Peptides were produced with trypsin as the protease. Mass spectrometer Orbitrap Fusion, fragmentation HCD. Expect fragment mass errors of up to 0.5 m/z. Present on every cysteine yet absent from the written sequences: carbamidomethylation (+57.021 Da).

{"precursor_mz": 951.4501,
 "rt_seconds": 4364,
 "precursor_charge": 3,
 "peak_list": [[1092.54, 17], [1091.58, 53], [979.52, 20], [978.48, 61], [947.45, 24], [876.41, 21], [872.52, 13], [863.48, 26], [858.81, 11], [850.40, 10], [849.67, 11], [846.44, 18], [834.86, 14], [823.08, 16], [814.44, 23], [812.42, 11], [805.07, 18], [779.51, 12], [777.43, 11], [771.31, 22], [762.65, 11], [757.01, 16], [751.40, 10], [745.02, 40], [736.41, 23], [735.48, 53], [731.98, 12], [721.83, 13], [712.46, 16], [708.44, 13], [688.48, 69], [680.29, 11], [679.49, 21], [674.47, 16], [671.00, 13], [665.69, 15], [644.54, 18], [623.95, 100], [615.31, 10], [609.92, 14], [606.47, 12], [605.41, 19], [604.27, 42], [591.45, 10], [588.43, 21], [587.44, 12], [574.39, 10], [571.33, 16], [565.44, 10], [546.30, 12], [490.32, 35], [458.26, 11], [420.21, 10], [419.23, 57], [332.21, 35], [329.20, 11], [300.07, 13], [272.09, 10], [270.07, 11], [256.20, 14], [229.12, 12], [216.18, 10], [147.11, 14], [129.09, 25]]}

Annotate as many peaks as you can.
147.11: y1
216.18: b2
329.20: b3
332.21: y3
419.23: y4
420.21: y4 13C
458.26: b4
490.32: y5
546.30: y10++
588.43: b12++
604.27: y6
623.95: b13++
679.49: b14-H2O++
688.48: b14++
735.48: y7
736.41: y7 13C
745.02: b15++
777.43: b7
779.51: b16-H2O++
823.08: b17-H2O++
846.44: y8-NH3
863.48: y8
872.52: b18-H2O++
876.41: b8
947.45: b9
978.48: y9
979.52: y9 13C
1091.58: y10
1092.54: y10 13C

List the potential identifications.
SKIEM(+15.99)GDVAGGNAELSSVIDQMNASGQK (very high)